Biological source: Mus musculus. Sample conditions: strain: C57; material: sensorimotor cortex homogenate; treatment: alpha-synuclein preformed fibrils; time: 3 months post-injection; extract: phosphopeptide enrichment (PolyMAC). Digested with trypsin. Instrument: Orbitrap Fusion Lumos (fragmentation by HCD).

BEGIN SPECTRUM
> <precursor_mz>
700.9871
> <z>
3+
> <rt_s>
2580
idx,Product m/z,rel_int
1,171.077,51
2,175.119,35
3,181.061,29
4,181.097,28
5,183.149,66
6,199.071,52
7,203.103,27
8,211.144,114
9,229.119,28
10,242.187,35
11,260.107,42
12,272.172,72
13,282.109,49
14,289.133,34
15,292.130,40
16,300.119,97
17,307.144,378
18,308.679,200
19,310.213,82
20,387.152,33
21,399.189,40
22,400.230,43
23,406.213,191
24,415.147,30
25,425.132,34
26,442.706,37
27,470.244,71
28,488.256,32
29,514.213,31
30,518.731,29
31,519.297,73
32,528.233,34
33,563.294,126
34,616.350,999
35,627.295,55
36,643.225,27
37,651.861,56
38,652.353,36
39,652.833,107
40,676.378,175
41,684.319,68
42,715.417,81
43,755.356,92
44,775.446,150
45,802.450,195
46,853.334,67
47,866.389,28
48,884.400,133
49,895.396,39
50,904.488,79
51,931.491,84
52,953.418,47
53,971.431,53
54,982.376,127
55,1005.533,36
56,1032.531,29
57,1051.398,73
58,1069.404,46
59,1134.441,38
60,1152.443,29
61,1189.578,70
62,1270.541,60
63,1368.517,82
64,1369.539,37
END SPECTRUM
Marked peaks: internal PL-CO 183.149; internal PL 211.144; b2 242.187; internal VC[Carbamidomethyl] 260.107; y2-H2O 289.133; y2 307.144; y5²⁺ 308.679; internal VPL 310.213; y3 406.213; b8-H3PO4²⁺ 442.706; internal PLVC[Carbamidomethyl] 470.244; y4 519.297; y5 616.350; b6-H3PO4 684.319; y6 715.417; b7-H3PO4 755.356; y7 802.450; b7 853.334; b8-H3PO4 884.400; y8 931.491; b9-H3PO4 971.431; b8 982.376; y9 1032.531; b9-H2O 1051.398; b9 1069.404; b10-H2O 1152.443; b12-H2O 1368.517
Candidates, best first:
1. LKEDS[Phospho]EAESTESVPLVC[Carbamidomethyl]K: 99%
Modified residues: phosphorylation on S5 and carbamidomethylation on C17 | Elemental formula: C84H142N21O37PS | Calculated monoisotopic mass: 2099.9334 Da | Matched intensity: 64% | Cleavages seen: 11 of 17 | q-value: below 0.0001 | Protein: Metabotropic glycine receptor (Gpr158, Q8C419) | Location: 861-878 | Organism: Mus musculus | Precursor neutral mass: 2099.939 Da